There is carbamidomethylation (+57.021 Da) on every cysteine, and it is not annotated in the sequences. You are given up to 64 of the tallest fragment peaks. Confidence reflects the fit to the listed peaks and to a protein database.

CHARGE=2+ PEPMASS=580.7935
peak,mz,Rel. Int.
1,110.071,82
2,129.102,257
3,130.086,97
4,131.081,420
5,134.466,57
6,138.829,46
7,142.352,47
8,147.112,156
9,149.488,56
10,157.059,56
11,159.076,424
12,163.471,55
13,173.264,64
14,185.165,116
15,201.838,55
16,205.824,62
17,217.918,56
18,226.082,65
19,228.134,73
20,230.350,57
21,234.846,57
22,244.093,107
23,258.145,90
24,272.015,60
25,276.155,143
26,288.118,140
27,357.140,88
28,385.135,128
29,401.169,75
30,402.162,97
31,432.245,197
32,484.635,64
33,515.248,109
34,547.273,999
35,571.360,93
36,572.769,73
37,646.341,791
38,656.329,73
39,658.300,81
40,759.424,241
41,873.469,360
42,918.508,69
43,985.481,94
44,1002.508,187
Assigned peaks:
| m/z | ion |
|---|---|
| 147.11 | y1 |
| 276.16 | y2 |
| 432.25 | y4 |
| 547.27 | y5 |
| 646.34 | y6 |
| 759.42 | y7 |
| 873.47 | y8 |
| 1002.51 | y9 |
| 159.08 | b2 |
| 288.12 | b3 |
| 402.16 | b4 |
| 515.25 | b5 |
| 129.10 | y1-H2O |
| 130.09 | y1-NH3 |
| 258.15 | y2-H2O |
| 985.48 | y9-NH3 |
| 385.14 | b4-NH3 |
| 131.08 | a2 |
| 226.08 | internal-EN-H2O |
| 228.13 | internal-NL |
| 244.09 | internal-EN |
| 401.17 | internal-N[Deamidated]GVE |
Leading candidate: SAENLVN[Deamidated]GVEK - very strong
Modified residues: deamidation on N7
Calculated monoisotopic mass: 1159.5721 Da
Precursor mass error: +0.3 ppm
Matched intensity: 78%
Bonds covered: 8 of 10
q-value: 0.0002
Protein: DNA ligase (ligA, A5FE87)
Protein positions: 487-497
Taxon: Flavobacterium johnsoniae
Order not fixed by the main ion series: S1-A2, G8-V9

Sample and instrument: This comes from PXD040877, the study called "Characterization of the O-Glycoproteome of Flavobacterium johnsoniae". Source organism: Flavobacterium johnsoniae UW101. Cells fractionated into membrane, soluble and culture fluid; SDS-PAGE, 12 gel bands excised, in-gel trypsin digestion; label-free LC-MS/MS on Orbitrap Fusion Lumos. Protein digestion was performed with trypsin. The mass spectrometer was Orbitrap Fusion Lumos.